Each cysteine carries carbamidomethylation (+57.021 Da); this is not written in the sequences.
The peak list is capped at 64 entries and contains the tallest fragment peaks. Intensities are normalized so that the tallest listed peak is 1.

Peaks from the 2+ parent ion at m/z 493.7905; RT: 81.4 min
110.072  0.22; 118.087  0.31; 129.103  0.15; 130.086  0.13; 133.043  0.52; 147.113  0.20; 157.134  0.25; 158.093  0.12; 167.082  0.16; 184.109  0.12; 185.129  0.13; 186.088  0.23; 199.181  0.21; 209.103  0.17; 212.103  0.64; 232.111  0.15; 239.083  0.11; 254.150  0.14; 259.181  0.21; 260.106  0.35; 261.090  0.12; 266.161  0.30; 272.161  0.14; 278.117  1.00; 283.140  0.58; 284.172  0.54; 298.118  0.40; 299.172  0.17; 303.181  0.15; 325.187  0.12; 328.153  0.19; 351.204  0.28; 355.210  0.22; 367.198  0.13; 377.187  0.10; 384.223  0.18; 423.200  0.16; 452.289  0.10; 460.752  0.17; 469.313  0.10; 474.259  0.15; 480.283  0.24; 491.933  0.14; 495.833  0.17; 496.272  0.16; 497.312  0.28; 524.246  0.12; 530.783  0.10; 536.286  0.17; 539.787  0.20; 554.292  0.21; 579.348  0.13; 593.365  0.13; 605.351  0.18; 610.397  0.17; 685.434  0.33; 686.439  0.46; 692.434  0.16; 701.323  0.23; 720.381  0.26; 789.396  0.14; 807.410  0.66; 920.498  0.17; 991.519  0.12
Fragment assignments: 118.087 = y1; 133.043 = imm. C(cam); 199.181 = a2; 260.106 = y2-H2O; 278.117 = y2; 377.187 = y3; 469.313 = a5; 480.283 = b5-NH3; 497.312 = b5; 593.365 = b6-NH3; 610.397 = b6; 692.434 = b7-NH3
Likeliest peptide: LLGNVLVCV - 0.95
Monoisotopic mass: 985.5630 Da | Explained intensity: 24% | Stretches of unproven order: L1-V5

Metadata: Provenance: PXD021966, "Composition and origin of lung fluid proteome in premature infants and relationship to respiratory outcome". The sample material stems from Homo sapiens. Sample conditions: material: tracheal aspirate; clinical group: intubated premature infant with lung injury. The sample was digested using trypsin. Fragment spectra were generated by HCD and measured on Q Exactive.